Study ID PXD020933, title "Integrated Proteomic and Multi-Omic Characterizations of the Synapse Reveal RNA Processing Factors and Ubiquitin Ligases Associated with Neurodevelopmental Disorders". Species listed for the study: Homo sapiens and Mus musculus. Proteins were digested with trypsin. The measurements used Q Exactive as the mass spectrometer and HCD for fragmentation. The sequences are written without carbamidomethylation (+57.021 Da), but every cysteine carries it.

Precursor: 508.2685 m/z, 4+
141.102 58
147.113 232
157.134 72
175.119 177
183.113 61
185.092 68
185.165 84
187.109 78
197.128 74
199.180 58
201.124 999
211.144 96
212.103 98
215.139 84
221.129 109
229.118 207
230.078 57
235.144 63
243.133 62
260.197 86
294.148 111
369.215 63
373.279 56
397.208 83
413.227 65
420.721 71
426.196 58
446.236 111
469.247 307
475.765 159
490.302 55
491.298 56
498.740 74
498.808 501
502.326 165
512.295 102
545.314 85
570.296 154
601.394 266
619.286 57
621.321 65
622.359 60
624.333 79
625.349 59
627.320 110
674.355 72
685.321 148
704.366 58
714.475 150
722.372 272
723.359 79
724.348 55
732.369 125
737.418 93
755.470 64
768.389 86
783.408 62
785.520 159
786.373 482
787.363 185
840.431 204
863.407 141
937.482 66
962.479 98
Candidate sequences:
- [+42.0106]-TIDAHGLMVLPGGVDVHTR: long shot
Fragment ions: [(469.247, "y9 2+"), (840.431, "y8"), (175.119, "y1"), (863.407, "b8-H2O"), (732.369, "b7-H2O"), (627.320, "y5"), (512.295, "y4"), (962.479, "b9-H2O"), (624.333, "b12 2+"), (420.721, "y8 2+"), (937.482, "y9"), (413.227, "y3"), (783.408, "y7"), (619.286, "b6-H2O")]